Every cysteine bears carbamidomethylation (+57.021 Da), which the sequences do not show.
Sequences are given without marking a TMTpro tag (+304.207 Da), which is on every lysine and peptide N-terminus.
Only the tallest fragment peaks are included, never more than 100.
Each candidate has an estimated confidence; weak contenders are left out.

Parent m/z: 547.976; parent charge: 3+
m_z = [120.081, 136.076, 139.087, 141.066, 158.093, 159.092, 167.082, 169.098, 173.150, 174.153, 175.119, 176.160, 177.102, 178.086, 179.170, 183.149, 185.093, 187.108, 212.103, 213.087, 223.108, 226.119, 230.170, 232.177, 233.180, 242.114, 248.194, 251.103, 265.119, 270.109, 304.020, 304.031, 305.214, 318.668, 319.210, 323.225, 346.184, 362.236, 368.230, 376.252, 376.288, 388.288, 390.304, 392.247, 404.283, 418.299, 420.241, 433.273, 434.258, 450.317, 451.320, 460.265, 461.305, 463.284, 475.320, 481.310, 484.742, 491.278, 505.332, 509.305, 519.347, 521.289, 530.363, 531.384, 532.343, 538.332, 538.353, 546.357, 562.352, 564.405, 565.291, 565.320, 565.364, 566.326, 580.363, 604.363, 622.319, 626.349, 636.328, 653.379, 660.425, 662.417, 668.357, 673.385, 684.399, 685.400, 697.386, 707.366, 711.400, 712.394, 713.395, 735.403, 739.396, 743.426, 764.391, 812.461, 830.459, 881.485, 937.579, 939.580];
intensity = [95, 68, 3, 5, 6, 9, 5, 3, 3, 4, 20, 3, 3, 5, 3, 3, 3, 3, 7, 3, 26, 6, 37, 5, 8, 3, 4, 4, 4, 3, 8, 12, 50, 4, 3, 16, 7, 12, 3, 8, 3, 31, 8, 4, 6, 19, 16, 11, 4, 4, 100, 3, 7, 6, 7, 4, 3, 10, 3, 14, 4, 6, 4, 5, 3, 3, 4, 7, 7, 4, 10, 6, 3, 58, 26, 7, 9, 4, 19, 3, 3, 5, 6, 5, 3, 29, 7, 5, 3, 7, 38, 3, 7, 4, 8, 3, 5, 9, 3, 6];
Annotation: 451.320 = y1 +K, 580.363 = y2 +E, 743.426 = y3 +Y, 830.459 = y4 +S, 362.236 = b1 +G, 509.305 = b2 +F, 566.326 = b3 +G, 713.395 = b4 +F, 812.461 = b5 +V, 562.352 = y2-18, 881.485 = b6-18, 481.310 = a2, 538.332 = a3, 685.400 = a4, 169.098 = int(VS-18), 187.108 = int(VS), 223.108 = int(SY-28), 251.103 = int(SY), 120.081 = F immonium, 136.076 = Y immonium, 305.214 = tag ion
Peptide candidates:
1. GFGFVSYEK: 0.99
Mods: only the fixed ones | Molecular formula: C66[13C]14H118N12[15N]4O20 | Monoisotopic mass: 1640.9059 Da | Share of listed intensity explained: 51% | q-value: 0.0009 | Precursor neutral mass: 1640.906 Da

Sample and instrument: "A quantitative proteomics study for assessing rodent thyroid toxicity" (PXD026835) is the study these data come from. Source organism: Rattus norvegicus. Conditions of this sample: strain: Wistar (RjHan:WI), male; material: liver; fraction: 1. Peptides were produced with trypsin as the protease. Instrument = Q Exactive HF; fragmentation = HCD.